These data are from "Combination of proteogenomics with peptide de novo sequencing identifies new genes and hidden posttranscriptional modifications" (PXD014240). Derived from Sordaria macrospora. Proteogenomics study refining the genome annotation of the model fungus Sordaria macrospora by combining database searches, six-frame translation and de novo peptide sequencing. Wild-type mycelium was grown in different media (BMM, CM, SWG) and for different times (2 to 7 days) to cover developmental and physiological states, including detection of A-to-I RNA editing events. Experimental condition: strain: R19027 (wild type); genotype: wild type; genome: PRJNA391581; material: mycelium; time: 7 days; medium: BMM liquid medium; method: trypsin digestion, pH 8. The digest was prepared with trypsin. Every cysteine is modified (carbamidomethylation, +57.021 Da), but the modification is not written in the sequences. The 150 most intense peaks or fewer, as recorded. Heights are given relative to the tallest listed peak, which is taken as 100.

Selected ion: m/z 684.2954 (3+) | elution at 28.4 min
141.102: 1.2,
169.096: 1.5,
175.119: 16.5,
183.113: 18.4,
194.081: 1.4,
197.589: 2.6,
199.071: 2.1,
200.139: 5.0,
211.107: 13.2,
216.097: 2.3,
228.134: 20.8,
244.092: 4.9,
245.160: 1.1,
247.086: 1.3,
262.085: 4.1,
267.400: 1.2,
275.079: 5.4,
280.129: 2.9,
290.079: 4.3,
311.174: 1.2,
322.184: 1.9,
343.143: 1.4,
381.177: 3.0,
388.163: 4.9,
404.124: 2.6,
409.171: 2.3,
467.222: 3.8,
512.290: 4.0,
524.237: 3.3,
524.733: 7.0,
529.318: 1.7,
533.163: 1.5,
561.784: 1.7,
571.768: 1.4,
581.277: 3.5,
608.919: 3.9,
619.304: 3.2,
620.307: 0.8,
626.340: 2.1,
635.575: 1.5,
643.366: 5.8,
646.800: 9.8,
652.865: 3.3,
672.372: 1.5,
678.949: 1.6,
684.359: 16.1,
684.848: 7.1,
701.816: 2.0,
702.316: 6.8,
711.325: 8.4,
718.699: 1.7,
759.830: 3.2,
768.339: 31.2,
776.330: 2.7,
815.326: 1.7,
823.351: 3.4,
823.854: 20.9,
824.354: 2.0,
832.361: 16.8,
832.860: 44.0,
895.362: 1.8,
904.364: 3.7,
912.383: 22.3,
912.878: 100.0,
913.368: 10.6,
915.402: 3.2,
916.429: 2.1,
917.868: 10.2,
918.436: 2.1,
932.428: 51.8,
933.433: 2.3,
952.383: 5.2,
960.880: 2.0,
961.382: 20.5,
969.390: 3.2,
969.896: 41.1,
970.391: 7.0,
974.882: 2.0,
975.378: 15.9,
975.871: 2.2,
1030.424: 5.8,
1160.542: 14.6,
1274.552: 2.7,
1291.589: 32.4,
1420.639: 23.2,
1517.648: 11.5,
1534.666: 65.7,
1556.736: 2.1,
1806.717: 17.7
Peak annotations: 175.119 = y1 | 200.139 = a2 | 211.107 = b2-NH3 | 216.097 = int EN-CO | 228.134 = b2 | 244.092 = int EN | 247.086 = int NC-CO | 262.085 = int CE-CO | 275.079 = int NC | 290.079 = int CE | 322.184 = y5²⁺ | 388.163 = b3 | 404.124 = int NCE | 512.290 = y4-NH3 | 524.237 = y8²⁺ | 529.318 = y4 | 533.163 = int CENE | 571.768 = y9-H2O²⁺ | 626.340 = y5-NH3 | 643.366 = y5 | 701.816 = y11-H2O²⁺ | 702.316 = y11-NH3²⁺ | 823.351 = y13-H2O²⁺ | 823.854 = y13-NH3²⁺ | 824.354 = y13-NH3²⁺ iso1 | 832.361 = y13²⁺ | 912.383 = y14²⁺ | 915.402 = y7-NH3 | 932.428 = y7 | 933.433 = y7 iso1 | 960.880 = y15-NH3²⁺ | 969.390 = y15²⁺ | 1030.424 = y8-NH3 | 1160.542 = y9 | 1274.552 = y10-NH3 | 1291.589 = y10 | 1420.639 = y11 | 1517.648 = y12-NH3 | 1534.666 = y12 | 1806.717 = y14-NH3
Peptide candidates: {"LNCENEMLDCENPTRR": 0.99}
Modified residues: only the fixed ones; Chemical formula: C79H131N27O31S3; Precursor error: -1.1 ppm; Matched intensity: 50%; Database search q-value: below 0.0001